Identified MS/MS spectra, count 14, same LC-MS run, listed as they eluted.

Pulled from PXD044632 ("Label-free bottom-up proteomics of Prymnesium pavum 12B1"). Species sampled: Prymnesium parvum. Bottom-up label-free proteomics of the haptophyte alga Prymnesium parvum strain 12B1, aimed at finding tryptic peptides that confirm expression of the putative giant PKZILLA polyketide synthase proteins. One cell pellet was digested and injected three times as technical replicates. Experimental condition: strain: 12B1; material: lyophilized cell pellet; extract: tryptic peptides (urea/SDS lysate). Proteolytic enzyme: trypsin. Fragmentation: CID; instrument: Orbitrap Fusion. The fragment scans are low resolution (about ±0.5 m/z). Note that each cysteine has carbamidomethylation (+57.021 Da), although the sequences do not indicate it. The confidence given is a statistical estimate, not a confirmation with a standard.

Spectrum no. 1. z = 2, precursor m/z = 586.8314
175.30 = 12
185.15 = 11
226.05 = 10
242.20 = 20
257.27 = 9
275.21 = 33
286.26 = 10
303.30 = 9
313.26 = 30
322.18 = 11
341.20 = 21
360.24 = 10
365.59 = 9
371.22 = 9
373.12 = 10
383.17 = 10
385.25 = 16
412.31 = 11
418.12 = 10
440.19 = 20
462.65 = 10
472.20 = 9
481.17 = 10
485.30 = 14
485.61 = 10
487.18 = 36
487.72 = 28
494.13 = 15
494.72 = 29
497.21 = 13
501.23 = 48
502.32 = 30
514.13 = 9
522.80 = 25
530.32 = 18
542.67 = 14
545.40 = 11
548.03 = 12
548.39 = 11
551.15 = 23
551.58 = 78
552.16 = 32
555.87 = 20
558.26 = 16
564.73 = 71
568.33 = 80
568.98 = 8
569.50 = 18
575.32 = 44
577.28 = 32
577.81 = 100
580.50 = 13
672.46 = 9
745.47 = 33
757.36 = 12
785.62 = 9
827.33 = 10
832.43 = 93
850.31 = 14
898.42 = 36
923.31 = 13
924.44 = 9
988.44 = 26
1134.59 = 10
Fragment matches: b2 (185.15), b3 (242.20), y2-18 (257.27), y2 (275.21), a4 (313.26), b4 (341.20), y8(2+) or y3-17 (373.12), b6 (485.30), y11(2+) (494.72), y5-17 (501.23), y12(2+) (530.32), y6-17 (558.26), y6 (575.32), parent-18(2+) (577.81), y8 (745.47), y9 (832.43), b11 (898.42), y11 (988.44)
Ranking: {"LAGVSGLGGADKK": 0.99}

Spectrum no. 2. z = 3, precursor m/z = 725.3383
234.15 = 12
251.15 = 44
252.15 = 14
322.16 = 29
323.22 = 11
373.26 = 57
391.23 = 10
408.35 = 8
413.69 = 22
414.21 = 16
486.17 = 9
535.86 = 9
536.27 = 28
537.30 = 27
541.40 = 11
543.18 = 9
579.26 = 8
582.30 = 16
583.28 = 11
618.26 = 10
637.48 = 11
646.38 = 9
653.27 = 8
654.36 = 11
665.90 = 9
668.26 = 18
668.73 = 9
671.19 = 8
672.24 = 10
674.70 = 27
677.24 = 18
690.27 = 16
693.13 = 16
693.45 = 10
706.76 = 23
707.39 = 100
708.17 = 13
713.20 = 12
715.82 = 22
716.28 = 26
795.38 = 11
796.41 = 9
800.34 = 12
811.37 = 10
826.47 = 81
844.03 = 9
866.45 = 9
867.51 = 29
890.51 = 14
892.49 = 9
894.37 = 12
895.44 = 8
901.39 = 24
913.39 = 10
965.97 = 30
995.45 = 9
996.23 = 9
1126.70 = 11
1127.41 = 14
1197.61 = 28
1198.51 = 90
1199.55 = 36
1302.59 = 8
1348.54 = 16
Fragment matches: y3 (373.26), y5 (543.18), b7 (646.38), b13-18(2+) (665.90), y12(2+) (671.19), b13(2+) (674.70), y15(2+) (800.34), y8 (826.47), y16(2+) (844.03), b18-18(2+) or y17-18(2+) (892.49), y17(2+) or b18(2+) (901.39), y18(2+) (965.97), b13 (1348.54)
Ranking: {"GSVEDSASTEKEQPDAAVPEK": 0.90}

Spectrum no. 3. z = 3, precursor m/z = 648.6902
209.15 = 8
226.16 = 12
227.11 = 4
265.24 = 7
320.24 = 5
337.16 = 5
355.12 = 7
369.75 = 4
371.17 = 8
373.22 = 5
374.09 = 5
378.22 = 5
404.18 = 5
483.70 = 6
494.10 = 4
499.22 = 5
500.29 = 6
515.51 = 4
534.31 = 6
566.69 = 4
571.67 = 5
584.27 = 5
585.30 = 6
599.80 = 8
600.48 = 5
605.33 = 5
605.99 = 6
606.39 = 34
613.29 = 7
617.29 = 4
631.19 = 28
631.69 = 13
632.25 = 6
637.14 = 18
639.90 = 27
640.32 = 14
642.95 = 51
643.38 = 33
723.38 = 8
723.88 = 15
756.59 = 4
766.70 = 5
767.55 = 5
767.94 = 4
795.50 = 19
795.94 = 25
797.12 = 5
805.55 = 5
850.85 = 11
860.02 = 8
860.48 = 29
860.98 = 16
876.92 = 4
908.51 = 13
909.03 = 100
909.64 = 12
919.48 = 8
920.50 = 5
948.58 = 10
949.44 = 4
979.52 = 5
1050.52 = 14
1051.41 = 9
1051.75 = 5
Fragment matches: b2-17 (209.15), b2 (226.16), b3-18 (337.16), y3 (373.22), b5 (499.22), y18(3+) (606.39), y5-18 (640.32), parent-18(3+) (642.95), y14(2+) (723.88), y16(2+) (795.94), y17(2+) (860.02), b10 or y18(2+) (908.51), y8-17 (948.58), y8-17 M+1 (949.44), b11 (979.52)
Ranking: {"KPEGSPAVAAAPIPERPTR": 0.99}

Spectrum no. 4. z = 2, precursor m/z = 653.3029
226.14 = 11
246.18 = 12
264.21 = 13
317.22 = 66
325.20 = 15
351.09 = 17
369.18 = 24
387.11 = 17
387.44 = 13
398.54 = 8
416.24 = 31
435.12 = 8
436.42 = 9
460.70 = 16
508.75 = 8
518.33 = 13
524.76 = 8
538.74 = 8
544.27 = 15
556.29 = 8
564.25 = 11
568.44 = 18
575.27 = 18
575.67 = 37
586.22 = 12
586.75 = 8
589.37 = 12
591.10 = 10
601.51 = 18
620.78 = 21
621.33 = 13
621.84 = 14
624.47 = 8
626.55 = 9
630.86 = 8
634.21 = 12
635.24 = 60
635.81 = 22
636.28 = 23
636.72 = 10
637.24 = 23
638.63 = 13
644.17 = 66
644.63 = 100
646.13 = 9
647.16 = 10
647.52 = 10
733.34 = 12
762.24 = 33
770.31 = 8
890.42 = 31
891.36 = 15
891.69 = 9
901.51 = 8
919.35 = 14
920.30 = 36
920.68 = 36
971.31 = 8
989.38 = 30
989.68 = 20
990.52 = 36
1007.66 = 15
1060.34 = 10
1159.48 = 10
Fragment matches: y2 (246.18), y3 or b3 (317.22), y4 or b4 (416.24), b5 (544.27), y10(2+) (575.67), parent-18(2+) (644.63), y6 (647.52), y7 (762.24), y8 (890.42), y8 M+1 (891.36), y9 or b9 (989.38), b10 (1060.34)
Ranking: {"GVCVQDCAVAAR": 0.99}

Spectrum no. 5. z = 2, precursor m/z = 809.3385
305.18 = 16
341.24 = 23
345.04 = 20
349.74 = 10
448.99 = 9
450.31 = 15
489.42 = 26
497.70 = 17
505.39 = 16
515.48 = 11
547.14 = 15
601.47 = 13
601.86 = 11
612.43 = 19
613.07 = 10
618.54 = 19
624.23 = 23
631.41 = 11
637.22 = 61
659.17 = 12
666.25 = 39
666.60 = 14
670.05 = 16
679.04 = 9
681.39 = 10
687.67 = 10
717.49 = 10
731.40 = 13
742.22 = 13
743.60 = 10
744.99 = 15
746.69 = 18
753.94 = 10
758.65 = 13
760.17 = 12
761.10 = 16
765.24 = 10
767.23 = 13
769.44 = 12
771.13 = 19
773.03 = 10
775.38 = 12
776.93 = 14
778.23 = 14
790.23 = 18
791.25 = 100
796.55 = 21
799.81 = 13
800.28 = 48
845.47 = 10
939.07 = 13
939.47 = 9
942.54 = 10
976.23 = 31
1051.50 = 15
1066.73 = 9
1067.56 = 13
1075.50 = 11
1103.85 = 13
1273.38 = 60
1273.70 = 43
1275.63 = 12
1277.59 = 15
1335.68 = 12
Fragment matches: b4 (345.04), y3 (489.42), y4 (618.54), b7-18 (624.23), y11(2+) (637.22), b8-18 (681.39), parent-18(2+) (800.28), y8 (976.23), y11 (1273.38)
Ranking: {"GDATPAEGDEGEQWR": 0.90}

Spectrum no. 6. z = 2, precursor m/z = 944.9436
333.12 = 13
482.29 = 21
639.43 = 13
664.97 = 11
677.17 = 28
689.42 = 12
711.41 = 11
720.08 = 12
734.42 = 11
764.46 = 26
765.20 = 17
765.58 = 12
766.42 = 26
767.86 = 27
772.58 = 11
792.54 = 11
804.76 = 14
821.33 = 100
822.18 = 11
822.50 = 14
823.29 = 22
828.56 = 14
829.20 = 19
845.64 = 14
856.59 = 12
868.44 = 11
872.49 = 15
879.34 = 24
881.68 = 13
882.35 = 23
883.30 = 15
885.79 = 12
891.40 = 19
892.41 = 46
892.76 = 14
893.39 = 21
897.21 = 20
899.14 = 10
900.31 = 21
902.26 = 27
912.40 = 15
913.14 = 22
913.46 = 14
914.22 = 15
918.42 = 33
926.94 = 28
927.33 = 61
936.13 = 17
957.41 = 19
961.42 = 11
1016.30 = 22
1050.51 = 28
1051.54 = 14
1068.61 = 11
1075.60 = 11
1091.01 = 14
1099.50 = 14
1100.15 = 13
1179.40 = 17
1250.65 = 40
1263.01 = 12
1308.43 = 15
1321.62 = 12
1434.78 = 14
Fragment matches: y3 (333.12), y11(2+) (482.29), b6 (639.43), y7 (677.17), y8 (764.46), y17(2+) (766.42), y9 (821.33), y9 M+1 (822.18), y10 (892.41), parent-18(2+) (936.13), y12 (1050.51), y12 M+1 (1051.54), b11 (1068.61), y13 (1179.40), y14 (1250.65), y15 (1321.62), y16 (1434.78)
Ranking: {"EVEPLAAESAAGSSDAATGR": 0.99}

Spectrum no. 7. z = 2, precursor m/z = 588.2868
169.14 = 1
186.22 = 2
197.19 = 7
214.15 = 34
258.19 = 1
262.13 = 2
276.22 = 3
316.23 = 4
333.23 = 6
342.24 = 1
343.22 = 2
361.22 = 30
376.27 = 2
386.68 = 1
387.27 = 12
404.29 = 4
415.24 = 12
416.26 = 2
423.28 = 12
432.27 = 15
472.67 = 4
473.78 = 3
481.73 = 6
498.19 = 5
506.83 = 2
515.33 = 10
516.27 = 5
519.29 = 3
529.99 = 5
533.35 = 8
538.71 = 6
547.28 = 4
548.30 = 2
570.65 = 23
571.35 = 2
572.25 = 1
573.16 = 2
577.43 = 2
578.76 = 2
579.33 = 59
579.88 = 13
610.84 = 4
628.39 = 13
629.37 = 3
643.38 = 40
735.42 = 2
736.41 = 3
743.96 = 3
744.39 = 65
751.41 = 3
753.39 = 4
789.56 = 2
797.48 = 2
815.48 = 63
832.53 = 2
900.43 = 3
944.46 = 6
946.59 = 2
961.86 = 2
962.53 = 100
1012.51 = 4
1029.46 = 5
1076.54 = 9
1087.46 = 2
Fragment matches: b2-17 (197.19), b2 (214.15), y2 (276.22), a3 (333.23), b3 (361.22), a4 (404.29), b4-17 (415.24), b4-17 M+1 (416.26), y3 (423.28), b4 (432.27), y8(2+) (481.73), b5-18 (515.33), b5 (533.35), y9(2+) (538.71), parent-18(2+) (579.33), y5 (643.38), b7-18 (735.42), b7-17 (736.41), y6 (744.39), b7 (753.39), y7 (815.48), b8 (900.43), y8-18 (944.46), y8 (962.53), b9-17 (1012.51), b9 (1029.46), y9 (1076.54)
Ranking: {"VNFATGYFEK": 0.99}

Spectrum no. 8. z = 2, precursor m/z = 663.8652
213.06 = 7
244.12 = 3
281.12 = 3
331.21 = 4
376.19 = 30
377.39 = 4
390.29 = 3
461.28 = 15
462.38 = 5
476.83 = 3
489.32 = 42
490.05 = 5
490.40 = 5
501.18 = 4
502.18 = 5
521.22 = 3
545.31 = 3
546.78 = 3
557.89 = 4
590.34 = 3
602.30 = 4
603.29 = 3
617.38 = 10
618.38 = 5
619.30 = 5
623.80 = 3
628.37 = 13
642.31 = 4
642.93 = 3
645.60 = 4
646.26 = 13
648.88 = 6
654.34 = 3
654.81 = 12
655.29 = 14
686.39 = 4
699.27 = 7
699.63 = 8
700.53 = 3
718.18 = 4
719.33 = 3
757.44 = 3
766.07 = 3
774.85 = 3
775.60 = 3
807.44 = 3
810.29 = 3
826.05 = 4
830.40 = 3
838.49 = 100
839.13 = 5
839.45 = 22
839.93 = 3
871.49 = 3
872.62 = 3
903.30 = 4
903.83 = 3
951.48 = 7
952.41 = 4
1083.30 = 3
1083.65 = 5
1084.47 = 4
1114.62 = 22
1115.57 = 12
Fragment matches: b2 (213.06), y2 (244.12), b3 (376.19), a4 (461.28), b4 (489.32), y6 (628.37), parent-18(2+) (654.81), b6 (699.63), b6 M+1 (700.53), y8 (838.49), b10 (1083.65), b10 M+1 (1084.47), y10 (1114.62), y10 M+1 (1115.57)
Ranking: {"IVYLPLPGDDPK": 0.90}

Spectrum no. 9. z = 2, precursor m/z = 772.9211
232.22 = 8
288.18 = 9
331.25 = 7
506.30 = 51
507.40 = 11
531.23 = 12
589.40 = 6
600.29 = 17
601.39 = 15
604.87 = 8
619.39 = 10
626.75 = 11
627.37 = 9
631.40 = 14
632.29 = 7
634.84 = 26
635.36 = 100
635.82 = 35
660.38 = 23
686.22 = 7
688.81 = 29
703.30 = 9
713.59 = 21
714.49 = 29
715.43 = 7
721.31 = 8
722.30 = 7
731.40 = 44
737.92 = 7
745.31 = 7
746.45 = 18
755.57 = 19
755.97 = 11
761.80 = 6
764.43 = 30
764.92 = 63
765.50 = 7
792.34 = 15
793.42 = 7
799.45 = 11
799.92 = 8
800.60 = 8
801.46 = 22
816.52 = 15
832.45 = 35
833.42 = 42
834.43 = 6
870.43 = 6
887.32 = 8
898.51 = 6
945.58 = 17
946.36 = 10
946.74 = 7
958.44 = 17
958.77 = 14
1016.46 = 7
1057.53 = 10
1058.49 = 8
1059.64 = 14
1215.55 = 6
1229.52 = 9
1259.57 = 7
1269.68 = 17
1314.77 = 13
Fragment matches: y2 (232.22), y3 (331.25), y6 (631.40), y6 M+1 (632.29), y12(2+) (634.84), b6 (713.59), y7 (745.31), b7 (800.60), y8 (832.45), y9 (945.58)
Ranking: {"LYPILLSNGNEVGR": 0.99}

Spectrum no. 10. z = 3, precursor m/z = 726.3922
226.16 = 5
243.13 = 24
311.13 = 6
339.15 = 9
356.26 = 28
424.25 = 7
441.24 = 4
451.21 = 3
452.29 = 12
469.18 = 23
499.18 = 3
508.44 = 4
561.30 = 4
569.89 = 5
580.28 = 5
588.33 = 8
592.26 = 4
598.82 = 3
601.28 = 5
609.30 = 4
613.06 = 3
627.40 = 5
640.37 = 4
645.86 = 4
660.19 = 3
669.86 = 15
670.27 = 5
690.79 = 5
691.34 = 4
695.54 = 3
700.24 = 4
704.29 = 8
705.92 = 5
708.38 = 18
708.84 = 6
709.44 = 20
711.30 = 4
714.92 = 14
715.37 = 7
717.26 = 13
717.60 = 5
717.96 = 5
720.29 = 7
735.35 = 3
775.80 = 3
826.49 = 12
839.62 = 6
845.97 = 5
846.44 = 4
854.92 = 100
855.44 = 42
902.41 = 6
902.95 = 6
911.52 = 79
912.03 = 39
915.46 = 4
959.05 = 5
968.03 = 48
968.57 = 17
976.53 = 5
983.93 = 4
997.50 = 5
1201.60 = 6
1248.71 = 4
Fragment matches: b3-17 (226.16), b3 (243.13), b4-17 (339.15), b4 (356.26), b5-17 (452.29), b5 (469.18), b7-18 (609.30), b7 (627.40), y12(2+) (669.86), b8-18 (708.38), b8-17 (709.44), y15(2+) (826.49), b9 (839.62), y16(2+) (854.92), y17(2+) (911.52), y18(2+) (968.03)
Ranking: {"NGALLGTVLHPQGNMSVELVK": 0.90}

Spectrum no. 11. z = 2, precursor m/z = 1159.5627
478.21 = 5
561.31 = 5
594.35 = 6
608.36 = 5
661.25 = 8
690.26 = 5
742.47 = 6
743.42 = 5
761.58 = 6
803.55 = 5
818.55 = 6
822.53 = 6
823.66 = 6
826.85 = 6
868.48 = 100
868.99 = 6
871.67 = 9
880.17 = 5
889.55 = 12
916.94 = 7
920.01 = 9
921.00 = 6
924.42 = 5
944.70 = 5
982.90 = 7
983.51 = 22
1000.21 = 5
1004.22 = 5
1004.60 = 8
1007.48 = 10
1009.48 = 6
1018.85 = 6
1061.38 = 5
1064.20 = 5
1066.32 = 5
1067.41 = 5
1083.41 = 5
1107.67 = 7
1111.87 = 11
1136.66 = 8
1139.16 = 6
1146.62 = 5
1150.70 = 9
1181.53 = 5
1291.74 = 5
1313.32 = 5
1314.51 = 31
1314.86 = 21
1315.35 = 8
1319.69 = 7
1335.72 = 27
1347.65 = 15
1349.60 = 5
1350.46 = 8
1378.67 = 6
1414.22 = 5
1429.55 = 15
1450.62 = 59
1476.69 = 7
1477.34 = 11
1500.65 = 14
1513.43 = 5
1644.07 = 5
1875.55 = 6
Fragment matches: b5 (478.21), y4 (561.31), b7 (690.26), b8 (818.55), y7 (868.48), y15(2+) or b9-18 (871.67), b9 (889.55), y8 (983.51), b10 (1004.60), y9 (1146.62), parent-18(2+) (1150.70), y11 (1314.51), b13 (1335.72), y12 (1429.55), b14 (1450.62), y13 (1500.65)
Ranking: {"GGSYIVLQADPAYDPPLEEQR": 0.99}

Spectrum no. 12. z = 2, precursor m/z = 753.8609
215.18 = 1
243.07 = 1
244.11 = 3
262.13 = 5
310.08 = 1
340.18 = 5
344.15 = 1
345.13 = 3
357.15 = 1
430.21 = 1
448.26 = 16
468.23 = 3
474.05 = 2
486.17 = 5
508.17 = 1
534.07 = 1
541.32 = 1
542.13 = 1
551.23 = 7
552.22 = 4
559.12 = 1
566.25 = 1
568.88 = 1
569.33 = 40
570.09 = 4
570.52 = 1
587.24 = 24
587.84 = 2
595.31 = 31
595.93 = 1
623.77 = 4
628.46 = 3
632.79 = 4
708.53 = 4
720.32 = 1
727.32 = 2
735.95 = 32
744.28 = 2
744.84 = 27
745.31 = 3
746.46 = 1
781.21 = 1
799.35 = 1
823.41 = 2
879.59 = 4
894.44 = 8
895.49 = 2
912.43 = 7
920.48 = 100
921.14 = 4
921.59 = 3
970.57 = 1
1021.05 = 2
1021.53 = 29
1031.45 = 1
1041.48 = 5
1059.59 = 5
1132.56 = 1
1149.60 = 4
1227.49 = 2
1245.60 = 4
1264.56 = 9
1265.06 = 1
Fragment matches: y2-18 (244.11), y2 (262.13), b3-18 (340.18), y3 (448.26), b4-18 (468.23), b4 (486.17), b5-18 (569.33), b5 (587.24), y4 (595.31), y10(2+) (632.79), y5 (708.53), parent-18(2+) (744.84), b7 (799.35), b8-18 (894.44), b8 (912.43), y7 (920.48), y8 (1021.53), b9-18 (1041.48), b9 (1059.59), y9 (1149.60), b10 (1245.60), y10 (1264.56)
Ranking: {"EIDQTPDIFWSR": 0.99}

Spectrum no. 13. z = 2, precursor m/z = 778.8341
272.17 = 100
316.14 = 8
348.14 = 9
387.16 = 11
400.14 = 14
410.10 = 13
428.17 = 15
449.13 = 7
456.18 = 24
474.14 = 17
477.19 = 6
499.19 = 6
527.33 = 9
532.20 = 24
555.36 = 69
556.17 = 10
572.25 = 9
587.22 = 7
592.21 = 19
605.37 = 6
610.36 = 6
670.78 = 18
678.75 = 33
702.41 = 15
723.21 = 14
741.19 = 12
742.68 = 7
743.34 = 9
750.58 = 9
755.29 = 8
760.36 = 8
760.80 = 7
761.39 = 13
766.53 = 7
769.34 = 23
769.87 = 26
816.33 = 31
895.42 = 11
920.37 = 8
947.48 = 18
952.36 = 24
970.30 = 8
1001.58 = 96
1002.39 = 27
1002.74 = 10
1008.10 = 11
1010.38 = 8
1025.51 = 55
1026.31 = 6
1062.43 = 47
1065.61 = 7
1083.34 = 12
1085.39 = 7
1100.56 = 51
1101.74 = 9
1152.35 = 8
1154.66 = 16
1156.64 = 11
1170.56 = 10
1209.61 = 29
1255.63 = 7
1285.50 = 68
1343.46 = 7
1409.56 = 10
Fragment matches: y2 (272.17), b3 (348.14), y3 (387.16), y4-18 (456.18), y4 (474.14), b4-18 (477.19), y5 (587.22), b5-18 (592.21), y10(2+) (605.37), b5 (610.36), y11(2+) (678.75), y6 (702.41), b6-18 (723.21), b6 (741.19), parent-18(2+) (769.87), y7 (816.33), y8 (947.48), b8-18 (952.36), b8 (970.30), y9 (1062.43), b9-18 (1065.61), b9 (1083.34), b10-18 (1152.35), b10 (1170.56), y10 (1209.61), b11 (1285.50), y12-18 (1409.56)
Ranking: {"EAFFDMNDLSDPR": 0.99}

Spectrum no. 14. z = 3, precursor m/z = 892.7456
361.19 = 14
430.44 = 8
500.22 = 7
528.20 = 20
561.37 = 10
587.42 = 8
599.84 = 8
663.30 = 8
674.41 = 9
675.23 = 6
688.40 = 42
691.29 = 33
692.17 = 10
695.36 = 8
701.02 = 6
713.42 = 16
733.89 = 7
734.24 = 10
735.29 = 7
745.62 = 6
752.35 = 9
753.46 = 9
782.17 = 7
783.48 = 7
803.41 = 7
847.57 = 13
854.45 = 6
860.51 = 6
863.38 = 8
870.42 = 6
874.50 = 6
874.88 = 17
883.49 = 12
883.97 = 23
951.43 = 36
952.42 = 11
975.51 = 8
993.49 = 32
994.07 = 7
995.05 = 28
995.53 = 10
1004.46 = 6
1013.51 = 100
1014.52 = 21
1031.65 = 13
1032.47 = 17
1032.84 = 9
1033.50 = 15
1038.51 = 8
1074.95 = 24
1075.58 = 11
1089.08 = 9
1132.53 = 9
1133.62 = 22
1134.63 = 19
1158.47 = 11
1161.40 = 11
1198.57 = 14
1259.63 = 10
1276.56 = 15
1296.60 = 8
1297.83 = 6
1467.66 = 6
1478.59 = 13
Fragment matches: y2 (361.19), b5 (528.20), y4 (587.42), y10(2+) (599.84), y5 (688.40), b6 (691.29), b6 M+1 (692.17), y12(2+) (701.02), y6 (803.41), y15-18(2+) (854.45), y15(2+) (863.38), b8 (951.43), b8 M+1 (952.42), y17(2+) (993.49), b18(2+) (995.05), y8 (1013.51), y8 M+1 (1014.52), y18(2+) (1074.95), b21(2+) (1158.47), b10 (1161.40), y10 (1198.57), b11 (1276.56), y11-17 (1296.60), b13 (1478.59)
Ranking: {"[Acetyl]-GSFGHYPYPLDSDGKPIDTPEWR": 0.99}